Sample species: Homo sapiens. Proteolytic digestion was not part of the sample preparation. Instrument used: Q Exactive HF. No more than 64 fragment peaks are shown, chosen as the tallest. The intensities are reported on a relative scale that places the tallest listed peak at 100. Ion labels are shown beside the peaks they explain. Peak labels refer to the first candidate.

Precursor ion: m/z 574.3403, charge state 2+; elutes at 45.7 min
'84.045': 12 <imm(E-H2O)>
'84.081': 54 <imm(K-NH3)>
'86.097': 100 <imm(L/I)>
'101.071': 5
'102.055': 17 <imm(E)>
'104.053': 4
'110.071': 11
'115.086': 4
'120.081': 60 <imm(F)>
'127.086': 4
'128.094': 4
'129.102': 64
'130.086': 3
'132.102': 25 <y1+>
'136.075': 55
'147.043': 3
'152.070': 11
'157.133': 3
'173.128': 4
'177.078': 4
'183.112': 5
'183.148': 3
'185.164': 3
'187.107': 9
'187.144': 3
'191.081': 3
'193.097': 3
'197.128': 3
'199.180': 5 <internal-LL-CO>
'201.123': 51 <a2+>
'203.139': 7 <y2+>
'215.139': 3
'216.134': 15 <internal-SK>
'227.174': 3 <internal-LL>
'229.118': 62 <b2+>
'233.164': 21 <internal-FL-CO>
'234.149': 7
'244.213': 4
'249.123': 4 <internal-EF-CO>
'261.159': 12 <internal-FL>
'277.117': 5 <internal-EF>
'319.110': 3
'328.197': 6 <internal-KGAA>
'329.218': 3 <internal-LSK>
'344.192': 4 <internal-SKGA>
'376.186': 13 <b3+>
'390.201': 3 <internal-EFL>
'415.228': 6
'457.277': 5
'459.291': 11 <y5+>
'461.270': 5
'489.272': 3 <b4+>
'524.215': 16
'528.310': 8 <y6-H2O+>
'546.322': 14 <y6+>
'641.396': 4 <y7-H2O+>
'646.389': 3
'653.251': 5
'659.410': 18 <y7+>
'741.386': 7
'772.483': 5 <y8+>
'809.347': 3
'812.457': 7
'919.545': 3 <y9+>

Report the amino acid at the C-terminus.
L/I, leucine or isoleucine.

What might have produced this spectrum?
VEFLLSKGAAL
Assignment confidence: near certain, 99%

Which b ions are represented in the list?
b2, b3 and b4.

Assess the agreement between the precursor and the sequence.
The theoretical m/z is 574.3397, which gives an error of +1.0 ppm.